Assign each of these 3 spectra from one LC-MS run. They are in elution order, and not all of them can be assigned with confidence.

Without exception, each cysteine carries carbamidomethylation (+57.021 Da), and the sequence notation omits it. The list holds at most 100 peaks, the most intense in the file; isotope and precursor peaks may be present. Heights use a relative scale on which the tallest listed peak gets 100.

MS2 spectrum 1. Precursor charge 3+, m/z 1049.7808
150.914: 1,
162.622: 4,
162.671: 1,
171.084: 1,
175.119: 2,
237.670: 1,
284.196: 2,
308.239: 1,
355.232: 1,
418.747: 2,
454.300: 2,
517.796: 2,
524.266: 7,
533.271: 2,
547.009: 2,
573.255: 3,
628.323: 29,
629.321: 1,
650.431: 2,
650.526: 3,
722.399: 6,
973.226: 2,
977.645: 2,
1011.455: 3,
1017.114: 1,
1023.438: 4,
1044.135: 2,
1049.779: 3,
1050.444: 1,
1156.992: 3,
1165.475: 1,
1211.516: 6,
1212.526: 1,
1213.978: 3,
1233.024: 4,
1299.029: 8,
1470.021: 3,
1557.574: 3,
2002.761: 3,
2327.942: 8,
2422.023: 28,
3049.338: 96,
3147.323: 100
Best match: LGLAVMHGEAQCSESDMADGRHS(+79.97)PPCVR 85%
Backbone bonds with an ion: 7 of 27
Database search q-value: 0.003
Measured neutral mass: 3146.321 Da
Peak annotations:
| m/z | ion |
|---|---|
| 3147.323 | parent |
| 628.323 | y5 |
| 2422.023 | b23-H3PO4 |
| 2327.942 | y21-H3PO4 |
| 524.266 | y9-H3PO4(2+) |
| 722.399 | b7 |
| 1211.516 | b23-H3PO4(2+) |
| 1049.779 | parent(3+) |
| 573.255 | y9(2+) |
| 454.300 | b5 |
| 175.119 | y1 |
| 284.196 | b3 |
| 355.232 | b4 |
| 1017.114 | parent-H3PO4(3+) |
| 629.321 | y5+i |

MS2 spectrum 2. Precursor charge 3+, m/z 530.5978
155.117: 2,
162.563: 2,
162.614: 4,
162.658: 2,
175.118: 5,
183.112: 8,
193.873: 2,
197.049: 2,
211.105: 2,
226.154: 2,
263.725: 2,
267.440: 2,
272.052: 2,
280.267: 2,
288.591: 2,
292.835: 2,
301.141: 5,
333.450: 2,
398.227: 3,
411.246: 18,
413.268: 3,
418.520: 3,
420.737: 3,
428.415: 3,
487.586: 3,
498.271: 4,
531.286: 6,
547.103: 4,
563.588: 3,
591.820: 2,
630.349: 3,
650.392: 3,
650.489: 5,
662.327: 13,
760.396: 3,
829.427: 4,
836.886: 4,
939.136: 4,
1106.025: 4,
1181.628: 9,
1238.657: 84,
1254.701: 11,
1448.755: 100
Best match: AS(+79.97)LGGTLDRLDHVR 90%
Backbone bonds with an ion: 5 of 13
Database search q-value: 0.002
From protein: Thromboxane A2 receptor (LOC113081674, A0A6P6NLM6)
Residues: 347-360
Measured neutral mass: 1588.772 Da
Peak annotations:
| m/z | ion |
|---|---|
| 1238.657 | y11 |
| 411.246 | y3 |
| 1181.628 | y10 |
| 175.118 | y1 |
| 398.227 | y6(2+) |

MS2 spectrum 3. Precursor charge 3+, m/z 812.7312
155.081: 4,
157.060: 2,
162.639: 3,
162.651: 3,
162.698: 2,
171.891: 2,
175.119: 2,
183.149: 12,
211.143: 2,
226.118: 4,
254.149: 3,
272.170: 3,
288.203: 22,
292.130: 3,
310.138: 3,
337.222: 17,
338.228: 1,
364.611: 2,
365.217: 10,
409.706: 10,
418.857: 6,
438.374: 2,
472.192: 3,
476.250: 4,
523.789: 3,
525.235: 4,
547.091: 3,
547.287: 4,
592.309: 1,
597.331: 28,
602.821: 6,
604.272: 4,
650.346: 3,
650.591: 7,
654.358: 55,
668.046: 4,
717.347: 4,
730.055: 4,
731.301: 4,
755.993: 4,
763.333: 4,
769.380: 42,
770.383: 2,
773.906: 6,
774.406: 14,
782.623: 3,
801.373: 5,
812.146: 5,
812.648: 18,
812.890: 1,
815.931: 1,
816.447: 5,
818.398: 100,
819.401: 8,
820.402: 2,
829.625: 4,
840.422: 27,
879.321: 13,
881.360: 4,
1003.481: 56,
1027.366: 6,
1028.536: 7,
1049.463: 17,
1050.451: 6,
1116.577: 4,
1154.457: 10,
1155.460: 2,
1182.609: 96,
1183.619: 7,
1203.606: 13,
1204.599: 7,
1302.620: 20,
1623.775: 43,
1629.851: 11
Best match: KTST(+79.97)PTQGPAIASIYADGPPDIR 50% or KTS(+79.97)TPTQGPAIASIYADGPPDIR 20% or KTSTPT(+79.97)QGPAIASIYADGPPDIR 15% or KT(+79.97)STPTQGPAIASIYADGPPDIR 10%
Too few site-determining ions to place the modification firmly.
From protein: Tensin-1 isoform X1 (tns1a, A0A6P6P9L5)
Residues: 1379-1401
Measured neutral mass: 2435.172 Da
Peak annotations, taking the likeliest candidate:
| m/z | ion |
|---|---|
| 1003.481 | y9 |
| 654.358 | y6 |
| 769.380 | y7 |
| 597.331 | y5 |
| 840.422 | y8 |
| 288.203 | y2 |
| 1302.620 | b13-H2O |
| 1049.463 | b10 |
| 1203.606 | y11 |
| 1204.599 | y11+i |
| 717.347 | b14(2+) |
| 1116.577 | y10 |
| 881.360 | b8 |
| 226.118 | int. GPA |
| 476.250 | b10-H3PO4(2+) |
| 525.235 | b10(2+) |
| 310.138 | int. PPD |
| 770.383 | y7+i |
| 175.119 | y1 |

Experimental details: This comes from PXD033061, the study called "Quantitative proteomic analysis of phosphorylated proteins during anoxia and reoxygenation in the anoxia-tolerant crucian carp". Origin (species): Carassius carassius. Sample conditions: material: brain; extract: phosphopeptides (TiO2 enrichment). The digesting enzyme was trypsin. What were the spectra measured on? Q Exactive.